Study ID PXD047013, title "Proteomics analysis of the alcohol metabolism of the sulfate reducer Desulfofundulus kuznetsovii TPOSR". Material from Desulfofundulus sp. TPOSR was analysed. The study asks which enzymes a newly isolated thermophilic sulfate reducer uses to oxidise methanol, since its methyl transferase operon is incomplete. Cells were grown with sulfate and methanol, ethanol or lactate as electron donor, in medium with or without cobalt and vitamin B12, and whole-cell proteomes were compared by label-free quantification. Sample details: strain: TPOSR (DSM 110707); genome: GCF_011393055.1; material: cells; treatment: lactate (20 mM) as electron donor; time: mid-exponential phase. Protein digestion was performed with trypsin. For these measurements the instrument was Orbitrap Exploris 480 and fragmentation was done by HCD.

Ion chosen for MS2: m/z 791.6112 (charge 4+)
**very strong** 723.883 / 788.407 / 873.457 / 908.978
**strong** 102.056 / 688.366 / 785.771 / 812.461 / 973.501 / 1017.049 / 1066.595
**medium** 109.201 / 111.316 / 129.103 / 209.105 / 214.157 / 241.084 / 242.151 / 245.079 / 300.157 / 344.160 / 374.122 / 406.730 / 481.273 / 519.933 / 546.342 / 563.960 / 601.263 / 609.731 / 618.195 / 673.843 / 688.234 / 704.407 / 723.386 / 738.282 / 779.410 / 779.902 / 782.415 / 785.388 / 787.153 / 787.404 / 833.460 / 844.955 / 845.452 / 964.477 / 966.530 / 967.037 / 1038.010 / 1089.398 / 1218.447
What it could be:
- TGGQEQDEEDEEAGIEAGDEIKEGTGSKVR - 0.90
Mods: none | Calculated monoisotopic mass: 3162.4073 Da | Mass error: +2.7 ppm | Share of listed intensity explained: 65% | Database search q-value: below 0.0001 | Protein match: DUF1156 domain-containing protein (GFC01_12360, A0A6N7ISJ9) | Order not fixed by the main ion series: T1-Q4, E5-Q6, D7-D10, G18-I21, G24-T25, G26-R30
Peak identities: imm. E at 102.056, internal-AGI at 242.151, internal-DE at 245.079, internal-GIE at 300.157, b4+ at 344.160, internal-DEE at 374.122, y9++ at 481.273, y5+ at 546.342, b6+ at 601.263, y13++ at 688.366, y7+ at 704.407, y14++ at 723.883, y15-H2O++ at 779.410, y15-NH3++ at 779.902, y15++ at 788.407, y8+ at 833.460, y16++ at 844.955, y16++ isotope at 845.452, y17++ at 873.457, y18++ at 908.978, y19-H2O++ at 964.477, y19++ at 973.501, y20++ at 1038.010, b10+ at 1089.398, b11+ at 1218.447